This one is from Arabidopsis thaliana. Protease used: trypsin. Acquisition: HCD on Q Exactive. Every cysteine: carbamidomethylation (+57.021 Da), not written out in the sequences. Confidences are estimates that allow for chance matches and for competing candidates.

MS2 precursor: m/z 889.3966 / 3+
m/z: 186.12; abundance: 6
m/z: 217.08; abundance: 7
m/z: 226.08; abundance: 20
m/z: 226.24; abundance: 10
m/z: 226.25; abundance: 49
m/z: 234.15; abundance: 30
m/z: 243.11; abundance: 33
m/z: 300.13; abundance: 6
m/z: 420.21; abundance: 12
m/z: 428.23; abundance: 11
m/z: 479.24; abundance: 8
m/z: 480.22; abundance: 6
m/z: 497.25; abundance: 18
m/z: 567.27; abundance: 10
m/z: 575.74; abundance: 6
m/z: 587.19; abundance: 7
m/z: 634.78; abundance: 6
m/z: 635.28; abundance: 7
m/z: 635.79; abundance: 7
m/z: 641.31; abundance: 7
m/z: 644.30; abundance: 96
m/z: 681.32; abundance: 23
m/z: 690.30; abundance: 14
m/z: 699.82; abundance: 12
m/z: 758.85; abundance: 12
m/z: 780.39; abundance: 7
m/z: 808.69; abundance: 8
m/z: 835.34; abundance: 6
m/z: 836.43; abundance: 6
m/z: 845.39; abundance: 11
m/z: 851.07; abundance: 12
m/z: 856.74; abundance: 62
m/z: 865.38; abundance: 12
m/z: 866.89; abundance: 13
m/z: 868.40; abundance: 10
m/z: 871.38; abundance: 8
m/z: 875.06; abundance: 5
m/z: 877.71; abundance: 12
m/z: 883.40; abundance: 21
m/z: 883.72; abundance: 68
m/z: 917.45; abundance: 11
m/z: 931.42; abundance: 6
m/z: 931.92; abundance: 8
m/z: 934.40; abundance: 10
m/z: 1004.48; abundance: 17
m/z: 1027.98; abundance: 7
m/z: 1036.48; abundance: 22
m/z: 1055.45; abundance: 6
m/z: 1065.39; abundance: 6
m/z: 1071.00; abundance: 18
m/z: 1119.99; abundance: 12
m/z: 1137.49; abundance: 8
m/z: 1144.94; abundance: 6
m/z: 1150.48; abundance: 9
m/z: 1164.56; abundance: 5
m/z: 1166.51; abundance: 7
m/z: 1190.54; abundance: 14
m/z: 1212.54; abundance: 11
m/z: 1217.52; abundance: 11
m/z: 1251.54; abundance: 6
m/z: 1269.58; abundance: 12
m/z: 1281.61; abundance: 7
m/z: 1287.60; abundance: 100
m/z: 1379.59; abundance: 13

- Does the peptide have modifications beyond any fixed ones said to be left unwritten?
  Yes. To be listed: phosphorylation on S5.

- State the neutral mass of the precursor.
  Using (m/z − 1.00728) × 3, the mass is 2665.168 Da.

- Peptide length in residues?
  24 residues.

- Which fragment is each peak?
  186.12 internal-GK | 217.08 internal-TD | 226.08 b2-NH3 | 234.15 y2 | 243.11 b2 | 300.13 b3 | 420.21 y4 | 428.23 b4 | 497.25 b5-H3PO4 | 567.27 y5 | 575.74 b10++ | 635.79 y12-NH3++ | 641.31 b12-H3PO4++ | 644.30 y12++ | 681.32 y6 | 690.30 b12++ | 699.82 y13-NH3++ | 758.85 y14++ | 780.39 y7 | 808.69 y22+++ | 836.43 b8-H3PO4 | 856.74 p-H3PO4+++ | 866.89 y16++ | 883.40 p-H2O+++ | 883.72 p-NH3+++ | 917.45 y8 | 931.42 y17++ | 934.40 b8 | 1004.48 y9 | 1027.98 y19-NH3++ | 1036.48 y19++ | 1071.00 y20-H3PO4++ | 1119.99 y20++ | 1150.48 b10 | 1190.54 y11 | 1212.54 y22++ | 1269.58 y12-H2O | 1281.61 b12-H3PO4 | 1287.60 y12 | 1379.59 b12

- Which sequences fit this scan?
  NQGKS[+79.9663]PLETDTQPGESHVNFGESK
Match probability: 99%